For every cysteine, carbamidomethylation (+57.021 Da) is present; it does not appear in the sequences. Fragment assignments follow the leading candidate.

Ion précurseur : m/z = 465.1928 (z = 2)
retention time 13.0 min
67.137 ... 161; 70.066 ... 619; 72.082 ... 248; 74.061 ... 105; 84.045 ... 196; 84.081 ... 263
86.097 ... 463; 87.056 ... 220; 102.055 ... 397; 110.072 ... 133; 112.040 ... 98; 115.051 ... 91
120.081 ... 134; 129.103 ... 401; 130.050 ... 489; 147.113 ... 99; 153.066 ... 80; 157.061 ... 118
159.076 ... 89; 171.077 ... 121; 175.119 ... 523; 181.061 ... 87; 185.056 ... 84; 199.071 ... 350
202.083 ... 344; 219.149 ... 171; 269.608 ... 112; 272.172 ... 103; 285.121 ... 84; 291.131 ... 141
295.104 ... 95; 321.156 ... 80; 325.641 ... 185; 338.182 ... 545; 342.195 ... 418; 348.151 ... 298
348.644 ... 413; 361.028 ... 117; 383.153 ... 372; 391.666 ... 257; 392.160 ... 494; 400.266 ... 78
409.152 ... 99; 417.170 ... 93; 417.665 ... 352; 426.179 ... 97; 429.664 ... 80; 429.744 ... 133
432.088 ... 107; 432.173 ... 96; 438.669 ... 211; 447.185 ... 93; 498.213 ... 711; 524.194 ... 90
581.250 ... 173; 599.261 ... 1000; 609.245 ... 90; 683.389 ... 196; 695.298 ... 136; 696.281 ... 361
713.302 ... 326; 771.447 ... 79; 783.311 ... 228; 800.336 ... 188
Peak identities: 175.119 y1 +R, 338.182 y2 +Y, 498.213 y3 +C, 599.261 y4 +T, 713.302 y5 +N, 800.336 y6 +S, 130.050 b1 +[+42.0106]-S, 432.173 b4 +SNT, 321.156 y2-17, 581.250 y4-18, 291.131 y4-18(2+), 695.298 y5-18, 696.281 y5-17, 348.151 y5-18(2+), 348.644 y5-17(2+), 783.311 y6-17, 391.666 y6-18(2+), 392.160 y6-17(2+), 199.071 b2-18, 102.055 a1, 202.083 int SN, 74.061 imm T, 87.056 imm N
Candidate: [+42.0106]-SSNTCYR (confidence 99%)
Modifications: acetylation on the N-terminus | Chemical formula: C36H56N12O15S | Monoisotopic mass: 928.3709 Da | Matched intensity: 53% | Cleavages seen: 6 of 6 | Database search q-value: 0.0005

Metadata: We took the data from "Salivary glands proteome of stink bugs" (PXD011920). Experimental condition: material: salivary glands (mature females); extract: soluble protein, trypsin digest. For digestion, trypsin was used. Note that the instrument was Q Exactive Plus.